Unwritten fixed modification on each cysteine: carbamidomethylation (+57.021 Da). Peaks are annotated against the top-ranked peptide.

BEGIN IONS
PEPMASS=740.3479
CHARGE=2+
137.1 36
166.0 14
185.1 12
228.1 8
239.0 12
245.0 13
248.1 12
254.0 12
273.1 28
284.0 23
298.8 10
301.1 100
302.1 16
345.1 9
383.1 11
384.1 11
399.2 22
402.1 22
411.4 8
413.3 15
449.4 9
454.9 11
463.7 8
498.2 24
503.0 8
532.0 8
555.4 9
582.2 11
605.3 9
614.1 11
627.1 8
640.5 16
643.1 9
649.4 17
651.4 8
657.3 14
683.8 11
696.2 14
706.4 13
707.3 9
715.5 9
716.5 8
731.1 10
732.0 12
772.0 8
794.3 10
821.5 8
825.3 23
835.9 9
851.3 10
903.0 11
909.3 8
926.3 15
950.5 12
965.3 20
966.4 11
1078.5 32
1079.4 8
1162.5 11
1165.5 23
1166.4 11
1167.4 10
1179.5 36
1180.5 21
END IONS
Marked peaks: y2 = 254.0, y3 = 383.1, y5 = 657.3, y6 = 794.3, y7 = 851.3, y8 = 965.3, y9 = 1078.5, y10 = 1179.5, b2 = 301.1, b3 = 402.1, y1-H2O = 137.1, y10-NH3 = 1162.5, b3-H2O = 384.1, a2 = 273.1, a8 = 909.3, y8 13C = 966.4, y10 13C = 1180.5
Peptide candidates:
#1 YHTINGHNCEVK[+8.0142] (confidence 99%)
Formula: C56[13C]6H94N18[15N]2O20S
Calculated monoisotopic mass: 1478.6816 Da
Precursor error: -0.2 ppm
Intensity explained: 41%
Bonds covered: 8 of 11
Neutral mass: 1478.681 Da

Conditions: Sample: Homo sapiens. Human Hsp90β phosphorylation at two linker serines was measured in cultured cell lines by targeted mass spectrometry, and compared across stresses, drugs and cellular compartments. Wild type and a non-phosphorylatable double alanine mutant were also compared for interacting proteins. The spectra were recorded on Orbitrap Fusion. Low-resolution MS/MS; allow 0.5 m/z on fragment masses.